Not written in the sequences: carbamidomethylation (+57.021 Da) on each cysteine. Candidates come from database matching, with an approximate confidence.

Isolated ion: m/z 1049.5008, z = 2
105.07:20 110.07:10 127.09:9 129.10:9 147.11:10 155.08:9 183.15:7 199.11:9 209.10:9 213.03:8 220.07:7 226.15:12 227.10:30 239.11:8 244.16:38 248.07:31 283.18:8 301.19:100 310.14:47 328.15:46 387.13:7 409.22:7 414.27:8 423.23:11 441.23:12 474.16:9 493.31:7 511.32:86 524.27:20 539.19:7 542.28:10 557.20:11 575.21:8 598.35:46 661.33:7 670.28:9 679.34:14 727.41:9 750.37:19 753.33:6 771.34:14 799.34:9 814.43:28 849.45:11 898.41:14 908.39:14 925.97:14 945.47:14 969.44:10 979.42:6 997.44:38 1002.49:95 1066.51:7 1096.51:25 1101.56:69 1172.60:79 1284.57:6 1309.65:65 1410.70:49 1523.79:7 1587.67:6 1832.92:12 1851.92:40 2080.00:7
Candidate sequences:
#1 SCPETLTHAVGMSESPIGPK - firm
Chemical formula: C88H144N24O31S2; Calculated mass: 2096.9871 Da; Precursor mass error: -0.0 ppm; Explained intensity: 85%; Backbone bonds with an ion: 16 of 19
Labelled peaks:
mz,ion
147.11,y1
244.16,y2
301.19,y3
414.27,y4
511.32,y5
598.35,y6
814.43,y8
945.47,y9
1002.49,y10
1101.56,y11
1172.60,y12
1309.65,y13
1410.70,y14
1523.79,y15
925.97,y18++
248.07,b2
474.16,b4
575.21,b5
997.44,b9
1096.51,b10
1284.57,b12
1587.67,b15
129.10,y1-H2O
226.15,y2-H2O
283.18,y3-H2O
542.28,y11-H2O++
1832.92,y18-H2O
557.20,b5-H2O
670.28,b6-H2O
771.34,b7-H2O
908.39,b8-H2O
979.42,b9-H2O
220.07,a2
969.44,a9
127.09,int(GP-CO)
155.08,int(GP)
199.11,int(PE-CO)
209.10,int(HA)
227.10,int(PE)
239.11,int(TH)
310.14,int(PET-H2O)
328.15,int(PET)
387.13,int(CPE)
409.22,int(THAV)
441.23,int(PETL)
679.34,int(PETLTH)
110.07,imm(H)

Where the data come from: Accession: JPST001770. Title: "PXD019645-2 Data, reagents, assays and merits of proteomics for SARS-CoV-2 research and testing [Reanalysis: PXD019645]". Protease: trypsin. The measurements were made on Orbitrap Fusion Lumos.